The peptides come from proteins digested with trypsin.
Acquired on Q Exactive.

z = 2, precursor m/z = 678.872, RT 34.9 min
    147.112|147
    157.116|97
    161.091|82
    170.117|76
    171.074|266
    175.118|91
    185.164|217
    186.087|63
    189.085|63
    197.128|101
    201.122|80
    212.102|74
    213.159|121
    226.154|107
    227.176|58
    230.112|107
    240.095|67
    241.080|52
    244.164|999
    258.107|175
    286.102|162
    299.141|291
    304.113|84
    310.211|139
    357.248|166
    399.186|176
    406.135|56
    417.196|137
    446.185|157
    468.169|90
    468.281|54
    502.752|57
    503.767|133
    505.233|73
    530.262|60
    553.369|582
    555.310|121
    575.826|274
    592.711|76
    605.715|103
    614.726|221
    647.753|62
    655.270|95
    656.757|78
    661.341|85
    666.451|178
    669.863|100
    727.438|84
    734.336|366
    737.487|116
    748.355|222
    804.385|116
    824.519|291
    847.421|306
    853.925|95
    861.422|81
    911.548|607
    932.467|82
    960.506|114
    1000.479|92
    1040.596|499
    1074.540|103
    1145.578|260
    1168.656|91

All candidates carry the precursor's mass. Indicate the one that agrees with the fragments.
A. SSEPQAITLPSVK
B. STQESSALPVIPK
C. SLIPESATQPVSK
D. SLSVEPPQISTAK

STQESSALPVIPK, choice B.

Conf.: high
Peak annotations:
* 244.164 = y2
* 911.548 = y9
* 553.369 = y5
* 1040.596 = y10
* 824.519 = y8
* 575.826 = y11-18^2
* 171.074 = b2-18
* 185.164 = int VI-28
* 666.451 = y6
* 258.107 = int QE
* 357.248 = y3
* 286.102 = int ESS-18
* 446.185 = b4
* 147.112 = y1
* 310.211 = int LPV
* 213.159 = int VI
* 737.487 = y7
* 226.154 = y2-18
* 230.112 = int TQ
* 197.128 = int PV
* 669.863 = precursor-18^2
* 1000.479 = b10
* 1168.656 = y11
* 304.113 = int ESS
* 161.091 = a2
* 212.102 = int TQ-18
* 240.095 = int QE-18
* 189.085 = b2